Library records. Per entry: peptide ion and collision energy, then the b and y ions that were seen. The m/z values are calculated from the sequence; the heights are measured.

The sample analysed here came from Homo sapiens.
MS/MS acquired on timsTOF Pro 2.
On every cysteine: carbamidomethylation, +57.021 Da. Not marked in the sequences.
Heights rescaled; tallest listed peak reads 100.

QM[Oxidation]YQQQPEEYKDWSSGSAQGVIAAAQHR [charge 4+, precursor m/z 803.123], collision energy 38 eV
(433.254,50.5) y(8)++;
(439.165,100.0) b(3)+;
(511.274,32.5) y(4)+;
(525.794,57.1) y(10)++;
(561.312,64.2) y(11)++;
(582.311,64.6) y(5)+;
(633.339,63.7) y(13)++;
(653.348,67.9) y(6)+;
(695.282,53.8) b(5)+;
(766.432,29.7) y(7)+;
(823.340,39.2) b(6)+;
(920.393,42.5) b(7)+;
(922.522,56.6) y(9)+;
(1016.503,82.1) y(19)++;
(1044.934,66.5) b(17)++;
(1050.580,36.8) y(10)+;
(1144.482,56.6) b(19)++;
(1172.992,51.9) b(20)++;
(1222.527,43.9) b(21)++

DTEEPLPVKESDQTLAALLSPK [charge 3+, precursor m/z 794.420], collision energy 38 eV
(346.124,35.5) b(3)+;
(444.282,40.2) y(4)+;
(475.167,62.5) b(4)+;
(628.403,27.7) y(6)+;
(699.440,32.1) y(7)+;
(812.524,36.2) y(8)+;
(877.428,21.6) b(16)++;
(954.046,100.0) y(18)++;
(1243.689,30.4) y(12)+

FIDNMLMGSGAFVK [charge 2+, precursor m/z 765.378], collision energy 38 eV
(261.160,68.8) b(2)+;
(376.187,91.4) b(3)+;
(464.287,60.2) y(4)+;
(490.230,57.5) b(4)+;
(521.308,52.7) y(5)+;
(608.340,41.9) y(6)+;
(621.270,74.2) b(5)+;
(665.362,100.0) y(7)+;
(734.354,54.3) b(6)+;
(796.402,53.2) y(8)+;
(865.395,36.0) b(7)+;
(909.486,61.3) y(9)+;
(1040.527,45.2) y(10)+;
(1066.470,44.1) b(10)+;
(1154.570,62.4) y(11)+;
(1269.597,74.2) y(12)+

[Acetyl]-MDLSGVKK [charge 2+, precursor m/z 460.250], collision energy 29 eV
(275.208,39.1) y(2)+;
(289.085,100.0) b(2)+;
(374.276,42.3) y(3)+;
(402.169,60.9) b(3)+;
(431.298,63.2) y(4)+;
(489.201,56.7) b(4)+;
(518.330,70.2) y(5)+;
(546.223,23.7) b(5)+;
(631.414,71.1) y(6)+;
(746.441,64.2) y(7)+;
(773.386,59.1) b(7)+

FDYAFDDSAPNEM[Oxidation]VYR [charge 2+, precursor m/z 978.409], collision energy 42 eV
(338.182,100.0) y(2)+;
(426.166,70.2) b(3)+;
(437.251,87.1) y(3)+;
(497.203,65.7) b(4)+;
(584.286,44.4) y(4)+;
(644.271,50.6) b(5)+;
(759.298,55.1) b(6)+;
(874.325,50.6) b(7)+;
(924.424,51.7) y(7)+;
(961.357,54.5) b(8)+;
(995.461,61.8) y(8)+;
(1032.395,58.4) b(9)+;
(1082.494,39.9) y(9)+;
(1197.521,36.5) y(10)+;
(1243.490,27.5) b(11)+;
(1312.547,59.0) y(11)+

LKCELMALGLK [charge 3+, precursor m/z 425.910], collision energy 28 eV
(317.218,45.8) y(3)+;
(430.302,64.1) y(4)+;
(437.757,20.7) y(8)++;
(501.340,67.0) y(5)+;
(531.260,71.4) b(4)+;
(632.380,100.0) y(6)+

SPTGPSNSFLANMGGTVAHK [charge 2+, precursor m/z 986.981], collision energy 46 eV
(284.172,69.7) y(2)+;
(355.209,77.1) y(3)+;
(641.289,32.4) b(7)+;
(669.368,71.8) y(7)+;
(728.321,100.0) b(8)+;
(800.408,38.3) y(8)+;
(875.389,57.5) b(9)+;
(985.488,50.0) y(10)+;
(988.473,74.5) b(10)+;
(1059.510,52.6) b(11)+;
(1245.641,29.8) y(12)+;
(1332.673,33.5) y(13)+;
(1446.716,5.9) y(14)+

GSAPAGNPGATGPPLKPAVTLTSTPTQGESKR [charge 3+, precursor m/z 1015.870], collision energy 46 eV
(555.252,62.6) b(7)+;
(703.368,100.0) y(13)++;
(704.369,36.3) y(6)+;
(780.363,30.0) b(10)+;
(836.947,54.8) y(16)++;
(902.469,23.3) y(8)+;
(978.531,54.1) b(22)++;
(1003.517,21.9) y(9)+;
(1054.589,36.3) y(20)++;
(1090.549,33.0) y(10)+;
(1133.624,62.2) y(22)++;
(1191.596,11.5) y(11)+;
(1197.653,55.6) y(24)++;
(1245.622,7.8) b(15)+;
(1246.179,67.4) y(25)++;
(1304.680,30.0) y(12)+

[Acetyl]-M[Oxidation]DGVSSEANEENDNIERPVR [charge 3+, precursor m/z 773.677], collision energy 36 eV
(305.080,24.5) b(2)+;
(362.102,100.0) b(3)+;
(371.240,32.0) y(3)+;
(461.170,65.2) b(4)+;
(527.341,6.1) y(4)+;
(548.202,42.7) b(5)+;
(556.794,38.1) y(9)++;
(635.234,25.3) b(6)+;
(656.384,23.5) y(5)+;
(685.837,27.9) y(11)++;
(742.858,35.3) y(12)++;
(778.377,27.1) y(13)++;
(842.898,41.4) y(14)++;
(883.511,61.9) y(7)+;
(886.414,52.9) y(15)++;
(929.930,67.8) y(16)++;
(979.464,26.6) y(17)++;
(1007.975,38.1) y(18)++;
(1065.488,35.8) y(19)++;
(1112.581,35.0) y(9)+

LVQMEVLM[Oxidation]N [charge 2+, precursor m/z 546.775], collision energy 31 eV
(280.096,23.6) y(2)+;
(341.218,22.7) b(3)+;
(393.180,17.7) y(3)+;
(472.259,100.0) b(4)+;
(601.301,9.1) b(5)+;
(621.291,26.0) y(5)+;
(700.370,34.8) b(6)+;
(752.332,18.6) y(6)+;
(813.454,27.9) b(7)+;
(880.390,22.3) y(7)+

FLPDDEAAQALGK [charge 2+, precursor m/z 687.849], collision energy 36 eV
(317.218,61.7) y(3)+;
(388.255,48.9) y(4)+;
(516.314,37.8) y(5)+;
(587.351,100.0) y(6)+;
(658.388,49.5) y(7)+;
(787.431,28.2) y(8)+;
(788.346,35.1) b(7)+;
(902.458,57.5) y(9)+;
(1017.485,54.2) y(10)+;
(1114.537,5.3) y(11)+;
(1171.563,40.4) b(11)+

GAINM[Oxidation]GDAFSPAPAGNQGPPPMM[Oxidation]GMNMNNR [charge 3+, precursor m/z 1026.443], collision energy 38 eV
(403.205,60.7) y(3)+;
(534.245,46.9) y(4)+;
(648.288,56.0) y(5)+;
(654.769,78.5) y(11)++;
(675.277,51.2) b(7)+;
(703.296,52.6) y(12)++;
(731.807,51.2) y(13)++;
(746.314,70.8) b(8)+;
(779.329,27.8) y(6)+;
(795.836,16.7) y(14)++;
(836.350,61.2) y(7)+;
(852.857,65.1) y(15)++;
(881.368,97.1) y(16)++;
(893.382,37.3) b(9)+;
(965.413,100.0) y(18)++;
(980.414,84.2) b(10)+;
(983.386,55.0) y(8)+;
(1049.458,62.7) y(20)++;
(1092.974,50.2) y(21)++;
(1148.504,35.9) b(12)+;
(1308.532,25.8) y(11)+;
(1316.594,50.7) b(14)+;
(1405.584,36.4) y(12)+;
(1487.658,40.2) b(16)+;
(1672.738,42.6) b(18)+

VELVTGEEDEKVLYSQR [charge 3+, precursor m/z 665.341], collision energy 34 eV
(229.118,24.1) b(2)+;
(303.178,17.9) y(2)+;
(342.202,69.0) b(3)+;
(390.210,44.6) y(3)+;
(441.271,24.0) b(4)+;
(511.785,19.5) y(8)++;
(542.318,11.3) b(5)+;
(553.273,48.1) y(4)+;
(633.820,17.7) y(10)++;
(664.833,11.9) b(12)++;
(666.357,49.2) y(5)+;
(698.341,14.8) y(11)++;
(726.852,18.3) y(12)++;
(765.425,29.5) y(6)+;
(777.376,100.0) y(13)++;
(826.910,62.9) y(14)++;
(857.425,11.6) b(8)+;
(883.452,64.4) y(15)++;
(893.520,10.2) y(7)+;
(947.973,28.4) y(16)++;
(972.452,10.0) b(9)+;
(1022.563,13.3) y(8)+;
(1137.590,12.9) y(9)+;
(1266.632,19.0) y(10)+;
(1452.697,14.9) y(12)+

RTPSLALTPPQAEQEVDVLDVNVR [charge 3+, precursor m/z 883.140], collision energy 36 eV
(388.230,25.5) y(3)+;
(442.241,69.4) b(4)+;
(469.277,88.3) b(9)++;
(487.299,97.5) y(4)+;
(555.325,64.8) b(5)+;
(579.312,76.5) y(10)++;
(581.833,100.0) b(11)++;
(602.326,78.6) y(5)+;
(626.362,81.6) b(6)+;
(681.872,19.4) b(13)++;
(707.862,63.3) y(12)++;
(715.410,54.6) y(6)+;
(739.446,68.9) b(7)+;
(743.381,44.9) y(13)++;
(745.902,58.7) b(14)++;
(810.423,83.2) b(15)++;
(814.478,65.8) y(7)+;
(840.494,42.8) b(8)+;
(859.957,99.5) b(16)++;
(904.463,88.8) y(16)++;
(929.505,56.1) y(8)+;
(954.987,49.5) y(17)++;
(967.005,69.9) b(18)++;
(1023.547,36.2) b(19)++;
(1028.573,57.1) y(9)+;
(1162.658,57.1) b(11)+;
(1233.695,22.4) b(12)+;
(1237.150,57.1) b(23)++